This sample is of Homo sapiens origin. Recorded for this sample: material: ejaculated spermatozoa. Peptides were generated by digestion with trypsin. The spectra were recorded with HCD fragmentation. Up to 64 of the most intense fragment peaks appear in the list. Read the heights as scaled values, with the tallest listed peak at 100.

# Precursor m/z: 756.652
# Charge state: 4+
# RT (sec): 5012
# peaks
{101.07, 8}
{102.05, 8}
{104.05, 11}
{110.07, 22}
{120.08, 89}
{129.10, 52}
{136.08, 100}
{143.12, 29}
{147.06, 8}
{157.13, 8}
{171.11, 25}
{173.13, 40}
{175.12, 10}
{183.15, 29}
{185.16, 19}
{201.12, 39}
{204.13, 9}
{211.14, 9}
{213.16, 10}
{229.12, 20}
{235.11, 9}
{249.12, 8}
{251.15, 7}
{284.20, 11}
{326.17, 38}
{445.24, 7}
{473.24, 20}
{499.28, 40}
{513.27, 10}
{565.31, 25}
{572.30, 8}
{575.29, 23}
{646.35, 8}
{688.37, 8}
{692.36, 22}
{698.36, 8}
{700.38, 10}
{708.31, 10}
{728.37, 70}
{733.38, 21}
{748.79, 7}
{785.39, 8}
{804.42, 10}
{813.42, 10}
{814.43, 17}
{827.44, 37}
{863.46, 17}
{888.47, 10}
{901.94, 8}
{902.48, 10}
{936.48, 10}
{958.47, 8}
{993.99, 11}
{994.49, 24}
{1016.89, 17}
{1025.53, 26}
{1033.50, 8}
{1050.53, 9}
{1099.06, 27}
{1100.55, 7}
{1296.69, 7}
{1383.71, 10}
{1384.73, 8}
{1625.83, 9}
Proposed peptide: LHSINYVPLDFVELSSAIHELFPTGPK
ID confidence: firm
Protein's organism: Homo sapiens; Precursor neutral mass: 3022.579 Da; Stretches of unproven order: L1-H2, S3-N5, F11-V12, E13-L14, S16-I18, E20-L21, P23-K27
Identified fragments:
102.05 immonium E
110.07 immonium H
120.08 immonium F
129.10 y1-H2O
136.08 immonium Y
173.13 internal-SI-CO
183.15 internal-PL-CO
201.12 internal-SI
211.14 internal-PL
229.12 internal-LD
251.15 b2
326.17 internal-PLD
499.28 y5
513.27 y9++
565.31 b5
572.30 internal-PLDFV
646.35 y6
692.36 y13++
728.37 b6
804.42 y15-H2O++
813.42 y15++
827.44 b7
888.47 y8
936.48 y17++
993.99 y18++
994.49 y18++ iso1
1025.53 y9
1050.53 y19++
1099.06 y20++
1296.69 y12
1383.71 y13
1625.83 y15